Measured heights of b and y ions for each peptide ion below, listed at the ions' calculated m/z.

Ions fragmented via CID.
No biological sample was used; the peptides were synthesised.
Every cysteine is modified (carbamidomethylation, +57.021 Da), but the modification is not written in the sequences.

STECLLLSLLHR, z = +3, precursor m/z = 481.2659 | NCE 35
175.119 / 91 "y1",
189.087 / 545 "b2",
269.677 / 91 "y4^2",
312.178 / 364 "y2",
313.193 / 545 "y5^2",
369.735 / 455 "y6^2",
425.262 / 818 "y3",
426.277 / 455 "y7^2",
538.346 / 273 "y4",
562.834 / 1000 "y9^2",
625.378 / 909 "y5",
677.879 / 545 "y11^2",
738.462 / 273 "y6"

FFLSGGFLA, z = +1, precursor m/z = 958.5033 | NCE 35
464.250 / 20 "y5",
495.260 / 10 "b4",
551.282 / 70 "y6",
552.282 / 30 "b5",
609.303 / 80 "b6",
664.366 / 100 "y7",
756.372 / 420 "b7",
869.456 / 1000 "b8"

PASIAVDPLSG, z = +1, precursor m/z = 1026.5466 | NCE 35
369.213 / 30 "b4",
373.208 / 60 "y4",
440.250 / 110 "b5",
488.235 / 40 "y5",
539.319 / 210 "b6",
587.304 / 20 "y6",
654.346 / 1000 "b7",
658.341 / 70 "y7",
751.398 / 20 "b8",
771.425 / 50 "y8",
858.457 / 40 "y9",
864.483 / 280 "b9",
951.515 / 420 "b10"

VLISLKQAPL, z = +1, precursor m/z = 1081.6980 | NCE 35
413.276 / 40 "b4",
526.360 / 70 "b5",
556.345 / 30 "y5",
654.455 / 50 "b6",
669.429 / 20 "y6",
756.461 / 30 "y7",
782.513 / 210 "b7",
853.551 / 1000 "b8",
869.545 / 10 "y8",
950.603 / 30 "b9"

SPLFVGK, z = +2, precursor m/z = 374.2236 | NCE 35
147.113 / 40 "y1",
185.092 / 280 "b2",
204.134 / 100 "y2",
282.181 / 20 "y5^2",
298.176 / 180 "b3",
330.708 / 20 "y6^2",
450.271 / 390 "y4",
544.313 / 50 "b5",
563.355 / 1000 "y5",
601.334 / 20 "b6",
660.408 / 160 "y6"

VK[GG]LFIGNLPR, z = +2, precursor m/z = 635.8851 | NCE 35
272.172 / 220 "y2",
342.214 / 260 "b2",
358.229 / 10 "b5^2",
385.256 / 90 "y3",
386.739 / 10 "b6^2",
408.740 / 10 "y7^2",
455.298 / 220 "b3",
465.282 / 10 "y8^2",
499.299 / 60 "y4",
500.303 / 20 "b8^2",
548.829 / 20 "b9^2",
556.320 / 550 "y5",
586.351 / 170 "y9^2",
602.366 / 180 "b4",
669.404 / 300 "y6",
715.450 / 250 "b5",
772.472 / 70 "b6",
816.473 / 570 "y7",
886.515 / 50 "b7",
929.557 / 1000 "y8",
999.599 / 180 "b8",
1096.651 / 20 "b9"

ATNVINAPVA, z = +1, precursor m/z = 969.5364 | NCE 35
286.176 / 10 "y3",
386.203 / 20 "b4",
471.256 / 50 "y5",
499.287 / 30 "b5",
584.340 / 20 "y6",
613.330 / 50 "b6",
684.367 / 1000 "b7",
781.420 / 20 "b8",
797.452 / 20 "y8",
880.489 / 280 "b9",
898.499 / 20 "y9"

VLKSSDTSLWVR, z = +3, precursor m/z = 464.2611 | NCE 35
171.131 / 17 "b3^2",
175.119 / 383 "y1",
213.160 / 233 "b2",
214.647 / 17 "b4^2",
230.637 / 200 "y3^2",
258.163 / 83 "b5^2",
274.187 / 433 "y2",
287.179 / 550 "y4^2",
315.676 / 50 "b6^2",
330.695 / 200 "y5^2",
341.255 / 117 "b3",
366.200 / 250 "b7^2",
381.219 / 133 "y6^2",
409.716 / 350 "b8^2",
460.267 / 1000 "y3",
525.764 / 17 "y9^2",
559.298 / 283 "b10^2",
573.351 / 800 "y4",
589.812 / 600 "y10^2",
608.832 / 83 "b11^2",
630.346 / 133 "b6",
646.354 / 150 "y11^2",
660.383 / 283 "y5",
731.393 / 200 "b7",
761.430 / 17 "y6",
818.425 / 433 "b8",
931.509 / 117 "b9"

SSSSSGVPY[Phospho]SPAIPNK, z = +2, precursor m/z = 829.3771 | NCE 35
358.208 / 130 "y3",
471.293 / 10 "y4",
493.189 / 10 "b6",
533.752 / 20 "y9^2",
592.257 / 130 "b7",
639.382 / 30 "y6",
726.414 / 20 "y7",
1019.372 / 20 "b10",
1066.497 / 1000 "y9",
1165.565 / 30 "y10",
1187.462 / 10 "b12",
1222.587 / 40 "y11",
1300.546 / 200 "b13",
1309.619 / 10 "y12"

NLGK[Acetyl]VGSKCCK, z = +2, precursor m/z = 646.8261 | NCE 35
228.134 / 180 "b2",
277.668 / 50 "b5^2",
285.156 / 90 "b3",
306.179 / 20 "b6^2",
307.143 / 50 "y2",
341.654 / 90 "y5^2",
370.165 / 20 "y6^2",
413.743 / 40 "b8^2",
419.699 / 30 "y7^2",
455.261 / 290 "b4",
467.174 / 210 "y3",
493.758 / 50 "b9^2",
504.752 / 120 "y8^2",
533.263 / 920 "y9^2",
554.330 / 210 "b5",
573.773 / 80 "b10^2",
589.805 / 480 "y10^2",
595.269 / 160 "y4",
611.351 / 100 "b6",
682.301 / 140 "y5",
698.383 / 30 "b7",
739.323 / 1000 "y6",
826.478 / 70 "b8",
838.391 / 740 "y7",
986.509 / 50 "b9",
1008.497 / 420 "y8",
1065.518 / 510 "y9",
1146.539 / 150 "b10"

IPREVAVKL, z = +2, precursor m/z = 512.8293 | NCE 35
260.197 / 150 "y2",
359.265 / 30 "y3",
430.302 / 20 "y4",
447.282 / 120 "b8^2",
456.287 / 400 "y8^2",
496.288 / 30 "b4",
529.371 / 10 "y5",
595.356 / 40 "b5",
666.393 / 180 "b6",
765.462 / 1000 "b7",
893.557 / 30 "b8",
911.567 / 10 "y8"

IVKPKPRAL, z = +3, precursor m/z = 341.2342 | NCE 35
213.160 / 50 "b2",
228.650 / 50 "y4^2",
283.705 / 30 "b5^2",
332.231 / 30 "b6^2",
405.271 / 510 "y7^2",
445.800 / 90 "b8^2",
454.806 / 1000 "y8^2",
456.293 / 90 "y4",
681.441 / 40 "y6"